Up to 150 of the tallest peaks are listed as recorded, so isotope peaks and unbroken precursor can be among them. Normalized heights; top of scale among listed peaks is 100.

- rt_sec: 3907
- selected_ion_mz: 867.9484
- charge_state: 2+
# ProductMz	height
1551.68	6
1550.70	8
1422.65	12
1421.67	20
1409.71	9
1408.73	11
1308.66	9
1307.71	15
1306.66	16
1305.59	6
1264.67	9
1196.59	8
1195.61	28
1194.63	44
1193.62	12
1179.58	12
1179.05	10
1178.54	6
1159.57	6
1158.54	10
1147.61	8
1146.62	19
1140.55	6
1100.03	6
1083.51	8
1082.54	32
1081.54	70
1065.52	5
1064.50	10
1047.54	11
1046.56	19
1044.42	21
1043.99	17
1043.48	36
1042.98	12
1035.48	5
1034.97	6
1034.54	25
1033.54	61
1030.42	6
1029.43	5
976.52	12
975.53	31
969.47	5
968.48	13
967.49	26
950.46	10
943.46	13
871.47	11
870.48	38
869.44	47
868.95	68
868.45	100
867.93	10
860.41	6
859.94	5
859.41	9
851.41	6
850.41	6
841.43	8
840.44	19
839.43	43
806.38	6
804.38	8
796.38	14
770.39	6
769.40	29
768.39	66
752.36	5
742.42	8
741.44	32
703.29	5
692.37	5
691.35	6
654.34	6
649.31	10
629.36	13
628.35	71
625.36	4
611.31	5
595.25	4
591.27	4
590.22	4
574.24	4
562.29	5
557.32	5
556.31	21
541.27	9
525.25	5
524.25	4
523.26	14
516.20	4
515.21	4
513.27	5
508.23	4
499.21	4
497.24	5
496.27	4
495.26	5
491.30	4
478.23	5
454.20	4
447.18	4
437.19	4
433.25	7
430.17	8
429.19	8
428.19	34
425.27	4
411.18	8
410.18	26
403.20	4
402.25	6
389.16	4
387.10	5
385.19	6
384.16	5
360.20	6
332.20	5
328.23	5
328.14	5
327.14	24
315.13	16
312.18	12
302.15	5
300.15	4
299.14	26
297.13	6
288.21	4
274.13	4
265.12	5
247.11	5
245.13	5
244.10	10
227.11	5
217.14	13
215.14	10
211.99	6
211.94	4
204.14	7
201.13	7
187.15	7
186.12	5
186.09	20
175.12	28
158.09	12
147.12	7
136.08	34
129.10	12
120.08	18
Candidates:
1. YYTLLNQAPDMLHR	firm
Formula: C78H119N21O22S
Theoretical neutral mass: 1733.8559 Da
Bond coverage: 11 of 13
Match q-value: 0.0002
Protein: Ras GTPase-activating protein-binding protein 1 (G3BP1, Q13283)
Protein's organism: Homo sapiens
Fragment assignments: 175.12 -> y1; 312.18 -> y2; 425.27 -> y3; 556.31 -> y4; 839.43 -> y7; 1081.54 -> y9; 1194.63 -> y10; 1307.71 -> y11; 1408.73 -> y12; 327.14 -> b2; 428.19 -> b3; 541.27 -> b4; 654.34 -> b5; 768.39 -> b6; 967.49 -> b8; 1179.58 -> b10; 158.09 -> y1-NH3; 1064.50 -> y9-NH3; 410.18 -> b3-H2O; 523.26 -> b4-H2O; 950.46 -> b8-NH3; 1046.56 -> b9-H2O; 1047.54 -> b9-NH3; 299.14 -> a2; 859.41 -> parent-NH3^2; 328.23 -> TLL internal; 136.08 -> immonium Y; 328.14 -> b2 isotope; 411.18 -> b3-H2O isotope; 429.19 -> b3 isotope; 557.32 -> y4 isotope; 769.40 -> b6 isotope; 840.44 -> y7 isotope; 968.48 -> b8 isotope; 1082.54 -> y9 isotope

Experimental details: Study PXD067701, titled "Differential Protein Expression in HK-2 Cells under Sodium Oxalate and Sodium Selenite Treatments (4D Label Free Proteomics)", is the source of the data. Material from Homo sapiens was analysed. Sample conditions: strain: HK-2; material: cells. The proteins underwent trypsin digestion. Fragmentation: HCD; instrument: Q Exactive.